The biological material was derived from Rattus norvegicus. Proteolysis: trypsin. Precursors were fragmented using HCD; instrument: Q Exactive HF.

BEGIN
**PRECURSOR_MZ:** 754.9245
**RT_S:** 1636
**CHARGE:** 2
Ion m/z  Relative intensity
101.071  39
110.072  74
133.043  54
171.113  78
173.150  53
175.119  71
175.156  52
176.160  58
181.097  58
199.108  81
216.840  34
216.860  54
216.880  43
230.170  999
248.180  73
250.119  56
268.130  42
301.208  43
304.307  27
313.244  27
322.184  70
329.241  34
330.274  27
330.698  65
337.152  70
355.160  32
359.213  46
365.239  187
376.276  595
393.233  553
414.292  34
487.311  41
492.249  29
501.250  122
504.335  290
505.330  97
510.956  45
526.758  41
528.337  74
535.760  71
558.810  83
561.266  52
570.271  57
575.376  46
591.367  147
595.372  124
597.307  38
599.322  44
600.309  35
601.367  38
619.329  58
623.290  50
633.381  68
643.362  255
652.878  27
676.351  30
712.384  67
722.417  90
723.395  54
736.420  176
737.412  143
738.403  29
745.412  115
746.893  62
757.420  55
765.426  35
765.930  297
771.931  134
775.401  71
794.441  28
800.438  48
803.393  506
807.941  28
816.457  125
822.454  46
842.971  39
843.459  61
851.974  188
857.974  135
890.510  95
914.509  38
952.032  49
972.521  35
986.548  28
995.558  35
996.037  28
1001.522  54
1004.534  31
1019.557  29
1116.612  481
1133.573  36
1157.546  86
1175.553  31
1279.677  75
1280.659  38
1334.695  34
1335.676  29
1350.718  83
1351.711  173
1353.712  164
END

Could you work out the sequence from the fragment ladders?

The 2+ precursor at m/z 754.9245 corresponds to a neutral mass of 1507.834 Da.

Take water plus a proton (19.018) as the start and read the y series from the C-terminus:
y1 376.276: +357.258 = K(+229.16)
y3 633.381: +257.105 = maybe A + W, or E + Q; order not shown
y 890.510: +257.129 = maybe A + W, or R + T; order not shown
y 1019.557: +129.047 = E
y 1116.612: +97.055 = P
From the last y ion up to MH+: 392.23 = Y with the terminal +229.16

For the b series, read from the N-terminus and start from a proton (1.007):
b1 393.233: +392.226 = Y with the terminal +229.16
b3 619.329: +226.096 = maybe E + P; order not shown
b4 676.351: +57.022 = G
b 1004.534: +328.183 = a gap that this step does not resolve
b 1133.573: +129.039 = E
What is left from the last b ion to MH+ less water: 357.26 = K(+229.16)

Given the precursor mass, the b ion at 676.351 and the y ion at 633.381 break bonds that are 200.12 apart: maybe L/I + S, or T + V; order not shown
Given the precursor mass, the b ion at 1004.534 and the y ion at 633.381 break bonds that are 128.07 apart: Q

These singly charged ions give only part of the sequence: [+229.1629]-YPEG(200.12 Da)QEK[+229.1629].

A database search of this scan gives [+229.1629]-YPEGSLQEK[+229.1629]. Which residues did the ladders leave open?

200.12 Da is SL, whose residues add up to 200.116.
The whole peptide comes to 1507.829 Da, against 1507.834 measured.

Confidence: 0.99
Ions assigned: 101.07 is Q immonium, 230.17 is cleaved tag, 365.24 is a1, 376.28 is y1, 393.23 is b1, 487.31 is y2-H2O, 558.81 is y8 2+, 619.33 is b3, 633.38 is y3, 676.35 is b4, 890.51 is y6, 1004.53 is b7, 1019.56 is y7, 1116.61 is y8, 1133.57 is b8